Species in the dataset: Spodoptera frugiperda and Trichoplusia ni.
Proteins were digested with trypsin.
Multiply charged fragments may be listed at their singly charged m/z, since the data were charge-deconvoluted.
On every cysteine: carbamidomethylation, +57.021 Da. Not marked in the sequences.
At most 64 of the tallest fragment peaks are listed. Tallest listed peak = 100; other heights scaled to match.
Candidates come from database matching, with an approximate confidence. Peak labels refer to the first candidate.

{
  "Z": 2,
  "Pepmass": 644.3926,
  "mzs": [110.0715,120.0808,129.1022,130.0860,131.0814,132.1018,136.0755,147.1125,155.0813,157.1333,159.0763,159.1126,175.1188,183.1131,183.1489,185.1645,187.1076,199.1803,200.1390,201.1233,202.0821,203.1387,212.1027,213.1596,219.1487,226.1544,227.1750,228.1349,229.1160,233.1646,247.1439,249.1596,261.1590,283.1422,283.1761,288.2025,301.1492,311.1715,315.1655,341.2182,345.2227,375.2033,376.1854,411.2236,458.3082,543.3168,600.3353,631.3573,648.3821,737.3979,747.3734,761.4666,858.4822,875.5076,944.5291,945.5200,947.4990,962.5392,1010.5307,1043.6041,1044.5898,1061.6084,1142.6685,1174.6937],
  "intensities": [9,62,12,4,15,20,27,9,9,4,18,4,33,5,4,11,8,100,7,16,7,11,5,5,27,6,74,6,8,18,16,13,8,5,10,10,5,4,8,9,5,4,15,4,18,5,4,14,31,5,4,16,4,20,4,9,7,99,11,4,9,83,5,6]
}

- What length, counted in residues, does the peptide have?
  Residues: 11.

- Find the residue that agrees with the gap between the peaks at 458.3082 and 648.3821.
  It works out to 190.0739, which fits tryptophan (W) with oxidation to kynurenine (residue mass 190.0742).

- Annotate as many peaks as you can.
    199.1803 a2+
  962.5392 y8+
  1061.6084 y9+
  227.1750 b2+
  175.1188 y1+
  648.3821 y5+
  875.5076 y7+
  458.3082 y4+
  761.4666 y6+
  631.3573 y5-NH3+
  185.1645 int(LV-CO)
  288.2025 y2+
  1044.5898 y9-NH3+
  945.5200 y8-NH3+
  187.1076 int(VS)
  315.1655 int(SNL)
  200.1390 int(NL-CO)
  202.0821 int(SN)
  1174.6937 y10+
  228.1349 int(NL)
  301.1492 int(VSN)
  283.1422 int(VSN-H2O)
  213.1596 int(LV)
  858.4822 y7-NH3+
  1043.6041 y9-H2O+
  944.5291 y8-H2O+
  159.1126 int(VS-CO)

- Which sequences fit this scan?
  LLVSNLW[+3.9949]GILR
P(correct): 90%

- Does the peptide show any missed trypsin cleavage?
  None were missed.